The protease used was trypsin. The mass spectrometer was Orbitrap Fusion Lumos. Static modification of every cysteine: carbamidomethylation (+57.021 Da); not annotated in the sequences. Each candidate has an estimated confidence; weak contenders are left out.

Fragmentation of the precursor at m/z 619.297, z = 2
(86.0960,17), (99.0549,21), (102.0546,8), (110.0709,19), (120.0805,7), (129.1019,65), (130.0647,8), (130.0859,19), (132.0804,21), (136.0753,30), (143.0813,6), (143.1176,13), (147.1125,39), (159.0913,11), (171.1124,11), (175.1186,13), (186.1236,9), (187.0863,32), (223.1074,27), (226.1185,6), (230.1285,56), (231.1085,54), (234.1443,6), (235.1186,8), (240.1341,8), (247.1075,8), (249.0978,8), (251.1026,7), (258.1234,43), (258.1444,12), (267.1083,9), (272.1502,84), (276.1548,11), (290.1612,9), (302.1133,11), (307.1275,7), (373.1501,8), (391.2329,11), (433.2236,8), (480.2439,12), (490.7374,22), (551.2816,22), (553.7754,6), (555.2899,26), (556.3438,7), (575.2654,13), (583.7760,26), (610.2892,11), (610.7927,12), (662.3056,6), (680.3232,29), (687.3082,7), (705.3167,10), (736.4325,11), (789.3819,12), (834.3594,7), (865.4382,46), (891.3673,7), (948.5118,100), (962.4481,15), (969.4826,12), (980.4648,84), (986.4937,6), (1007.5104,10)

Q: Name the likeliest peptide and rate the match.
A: AWN[Deamidated]GKEAGFEK
Assignment confidence: 0.99
Alternative assignments: none in contention

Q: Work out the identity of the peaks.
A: 147.1125 is y1, 276.1548 is y2, 480.2439 is y4, 551.2816 is y5, 680.3232 is y6, 865.4382 is y8, 433.2236 is y8²⁺, 980.4648 is y9, 490.7374 is y9²⁺, 583.7760 is y10²⁺, 258.1234 is b2, 373.1501 is b3, 687.3082 is b6, 129.1019 is y1-H2O, 130.0859 is y1-NH3, 258.1444 is y2-H2O, 575.2654 is y10-NH3²⁺, 230.1285 is a2, 610.2892 is p-H2O²⁺, 186.1236 is GK internal, 302.1133 is WN[Deamidated] internal, 102.0546 is imm(E), 120.0805 is imm(F), 159.0913 is imm(W), 610.7927 is p-H2O²⁺ M+1

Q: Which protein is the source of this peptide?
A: Uncharacterized protein (CTM58_09540, A0A2M8TWJ3), residues 226 to 236 (not unique: other genes encoding it, 3).

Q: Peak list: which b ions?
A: b2, b3 and b6.

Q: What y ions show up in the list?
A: y1, y2, y4, y5, y6, y8, y9 and y10.

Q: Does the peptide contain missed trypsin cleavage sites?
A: 1, on the C-terminal side of K5.